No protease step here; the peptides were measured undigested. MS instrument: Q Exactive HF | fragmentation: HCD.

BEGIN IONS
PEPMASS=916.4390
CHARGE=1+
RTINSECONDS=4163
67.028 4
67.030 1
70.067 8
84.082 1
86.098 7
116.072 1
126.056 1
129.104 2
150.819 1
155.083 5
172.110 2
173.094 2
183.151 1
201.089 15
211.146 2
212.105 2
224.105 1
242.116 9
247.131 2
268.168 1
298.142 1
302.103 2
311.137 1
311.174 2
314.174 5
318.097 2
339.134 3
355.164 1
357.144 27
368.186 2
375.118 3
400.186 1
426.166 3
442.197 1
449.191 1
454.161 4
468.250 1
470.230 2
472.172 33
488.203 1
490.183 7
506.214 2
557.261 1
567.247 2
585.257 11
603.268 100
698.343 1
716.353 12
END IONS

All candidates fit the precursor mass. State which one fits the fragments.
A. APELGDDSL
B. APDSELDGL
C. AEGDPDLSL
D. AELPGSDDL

Candidate D.

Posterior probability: 0.99
Identified fragments: y6 at 603.268, int(PGSDD) at 472.172, int(PGSD) at 357.144, b2 at 201.089, y7 at 716.353, y6-H2O at 585.257, int(PGS) at 242.116, P immonium at 70.067, L/I immonium at 86.098, b3 at 314.174, int(PG) at 155.083, int(GSDD) at 375.118, y2 at 247.131, int(SDD) at 318.097, y5 at 506.214, a2 at 173.094, int(LP) at 211.146, int(LP-CO) at 183.151, y4 at 449.191, y5-H2O at 488.203, y7-H2O at 698.343, int(PGS-H2O) at 224.105, int(LPG) at 268.168, b5 at 468.250